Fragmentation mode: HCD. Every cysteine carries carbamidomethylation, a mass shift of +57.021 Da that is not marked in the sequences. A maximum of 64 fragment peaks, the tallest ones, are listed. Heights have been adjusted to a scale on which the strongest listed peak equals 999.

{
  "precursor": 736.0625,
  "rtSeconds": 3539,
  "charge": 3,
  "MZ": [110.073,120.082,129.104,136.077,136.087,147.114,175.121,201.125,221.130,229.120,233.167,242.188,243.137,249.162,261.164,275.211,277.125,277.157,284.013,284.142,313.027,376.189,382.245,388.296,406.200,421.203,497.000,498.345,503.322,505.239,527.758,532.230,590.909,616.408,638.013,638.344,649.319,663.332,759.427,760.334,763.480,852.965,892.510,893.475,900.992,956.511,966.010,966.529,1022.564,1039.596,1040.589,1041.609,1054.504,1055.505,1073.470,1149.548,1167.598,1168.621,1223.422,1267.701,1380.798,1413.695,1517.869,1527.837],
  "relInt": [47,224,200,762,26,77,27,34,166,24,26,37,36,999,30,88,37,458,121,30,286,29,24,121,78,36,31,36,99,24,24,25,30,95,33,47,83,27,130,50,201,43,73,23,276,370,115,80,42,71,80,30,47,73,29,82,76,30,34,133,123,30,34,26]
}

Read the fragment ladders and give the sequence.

Precursor record: m/z 736.0625 | charge 3+ | neutral mass 2205.166 Da.

y series, read from the C-terminus, beginning at water plus a proton (19.018):
y1 147.114: +128.096 = K
y2 275.211: +128.097 = K
y3 388.296: +113.085 = L/I
y4 503.322: +115.026 = D
y5 616.408: +113.086 = L/I
y6 763.480: +147.072 = F
y7 892.510: +129.030 = E
y8 1039.596: +147.086 = F
y10 1267.701: +228.105 = a gap that could be D + L/I, or E + V, or M + P, or N + N
y11 1380.798: +113.097 = L/I
y12 1517.869: +137.071 = H
How far from the last y ion to MH+? 688.30 = an open gap

The b-ion series, read from the N-terminus, with a start of 1.007 (one proton):
b2 277.157: +276.150 = a gap that could be L/I + Y
b3 406.200: +129.043 = E
b 1054.504: +648.304 = an open gap
b 1167.598: +113.094 = L/I

From b 406.200, y 1517.869 and the neutral mass: 283.11 = an open gap
From b 1054.504, y 1267.701 and the neutral mass: 115.02 = D

Partial sequence: [276.150]E[283.11]HLDLFEFLDLKK. I and L are not distinguished.

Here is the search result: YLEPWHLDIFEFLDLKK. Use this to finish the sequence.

YL accounts for the 276.150 gap (calc. 276.147).
PW accounts for the 283.11 gap (calc. 283.132).
The peptide's calculated mass is 2205.151 Da.

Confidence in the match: high
Interpreted peaks:
| m/z | ion |
|---|---|
| 110.073 | imm. H |
| 120.082 | imm. F |
| 129.104 | y1-18 |
| 136.077 | imm. Y |
| 147.114 | y1 |
| 201.125 | int LD-28 |
| 229.120 | int LD |
| 233.167 | int IF-28 |
| 242.188 | int LK |
| 243.137 | int LE |
| 249.162 | a2 |
| 261.164 | int IF |
| 275.211 | y2 |
| 277.157 | b2 |
| 284.142 | int PW |
| 376.189 | int DIF |
| 382.245 | y6^2+ |
| 388.296 | y3 |
| 406.200 | b3 |
| 421.203 | int PWH |
| 503.322 | y4 |
| 527.758 | b8^2+ |
| 616.408 | y5 |
| 759.427 | y12^2+ |
| 763.480 | y6 |
| 892.510 | y7 |
| 900.992 | y14^2+ |
| 956.511 | y15-18^2+ |
| 1022.564 | y8-17 |
| 1039.596 | y8 |
| 1054.504 | b8 |
| 1167.598 | b9 |
| 1267.701 | y10 |
| 1380.798 | y11 |
| 1517.869 | y12 |